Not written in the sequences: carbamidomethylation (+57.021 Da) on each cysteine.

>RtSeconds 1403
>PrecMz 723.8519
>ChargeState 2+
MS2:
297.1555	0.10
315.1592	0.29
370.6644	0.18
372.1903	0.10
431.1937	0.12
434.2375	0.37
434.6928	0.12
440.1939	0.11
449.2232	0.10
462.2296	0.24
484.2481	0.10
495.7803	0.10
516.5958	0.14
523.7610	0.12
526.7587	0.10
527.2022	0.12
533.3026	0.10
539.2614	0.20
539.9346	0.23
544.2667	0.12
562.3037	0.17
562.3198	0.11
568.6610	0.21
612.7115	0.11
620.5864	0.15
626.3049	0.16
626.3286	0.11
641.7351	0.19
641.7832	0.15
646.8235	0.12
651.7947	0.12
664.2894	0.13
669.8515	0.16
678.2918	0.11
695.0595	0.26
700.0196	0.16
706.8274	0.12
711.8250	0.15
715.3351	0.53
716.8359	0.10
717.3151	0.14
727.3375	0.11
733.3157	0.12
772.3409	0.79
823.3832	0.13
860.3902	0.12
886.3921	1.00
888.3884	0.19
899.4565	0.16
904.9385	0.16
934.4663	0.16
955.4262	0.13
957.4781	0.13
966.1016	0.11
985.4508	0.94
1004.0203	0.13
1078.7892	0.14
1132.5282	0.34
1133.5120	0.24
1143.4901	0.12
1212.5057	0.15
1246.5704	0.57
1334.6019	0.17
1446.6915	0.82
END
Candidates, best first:
1. LSNFVNSNSSSYK	0.90
Modified residues: none
Explained intensity: 45%
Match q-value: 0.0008
Source protein: TonB-dependent maltose outer membrane transporter malA (malA, A0A0H3C8W8)
Protein positions: 717-729
Protein's organism: Caulobacter vibrioides
Stretches of unproven order: L1-S2, S7-S9, S10-K13
Annotation: 297.1555 -> b3-H2O, 434.2375 -> a4, 434.6928 -> y8-H2O++, 462.2296 -> b4, 484.2481 -> y4, 544.2667 -> b5-NH3, 715.3351 -> precursor-NH3++, 772.3409 -> y7, 886.3921 -> y8, 985.4508 -> y9, 1132.5282 -> y10, 1246.5704 -> y11, 1446.6915 -> precursor

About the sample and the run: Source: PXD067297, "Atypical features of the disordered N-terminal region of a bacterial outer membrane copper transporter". Taxonomy: Caulobacter vibrioides NA1000. Digested with trypsin. Which instrument? timsTOF Pro.